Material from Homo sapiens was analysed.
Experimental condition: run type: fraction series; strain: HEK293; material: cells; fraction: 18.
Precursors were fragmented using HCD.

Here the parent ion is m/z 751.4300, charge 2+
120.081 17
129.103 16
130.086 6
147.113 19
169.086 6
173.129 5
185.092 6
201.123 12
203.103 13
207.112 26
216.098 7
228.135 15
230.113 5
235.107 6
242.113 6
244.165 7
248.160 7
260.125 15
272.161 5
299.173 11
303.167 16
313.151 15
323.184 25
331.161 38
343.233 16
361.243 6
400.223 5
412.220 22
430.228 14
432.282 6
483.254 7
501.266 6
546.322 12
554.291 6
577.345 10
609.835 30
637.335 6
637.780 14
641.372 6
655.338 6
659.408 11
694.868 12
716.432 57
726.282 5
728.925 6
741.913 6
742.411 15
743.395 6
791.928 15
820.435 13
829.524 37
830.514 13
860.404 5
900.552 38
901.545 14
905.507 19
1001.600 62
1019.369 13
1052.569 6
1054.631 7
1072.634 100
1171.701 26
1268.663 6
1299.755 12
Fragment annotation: {"y1 +K": 147.113, "y2 +T": 248.160, "y3 +L": 361.243, "y4 +A": 432.282, "y5 +N": 546.322, "y6 +L": 659.408, "y7 +G": 716.432, "y8 +L": 829.524, "y9 +A": 900.552, "y10 +T": 1001.600, "y11 +A": 1072.634, "y12 +V": 1171.701, "y14 +GA": 1299.755, "b2 +TT": 203.103, "b3 +G": 260.125, "b4 +A": 331.161, "b5 +V": 430.228, "b6 +A": 501.266, "y1-H2O": 129.103, "y1-NH3": 130.086, "y3-H2O": 343.233, "y11-H2O": 1054.631, "y12-H2O^2+": 577.345, "y14-H2O^2+": 641.372, "b2-H2O": 185.092, "b3-H2O": 242.113, "b4-H2O": 313.151, "b5-H2O": 412.220, "b6-H2O": 483.254, "b8-H2O": 655.338, "b12-H2O": 1052.569, "a4": 303.167, "int(LN)": 228.135, "int(TGA)": 230.113, "int(VAT)": 272.161, "int(LNA)": 299.173}
Proposed peptides:
1) TTGAVATALGLNALTK, 99%
Molecular formula: C65H116N18O22; Mass error: -3.8 ppm; Backbone bonds with an ion: 14 of 15; Species: Homo sapiens; Precursor neutral mass: 1500.845 Da; Stretches of unproven order: none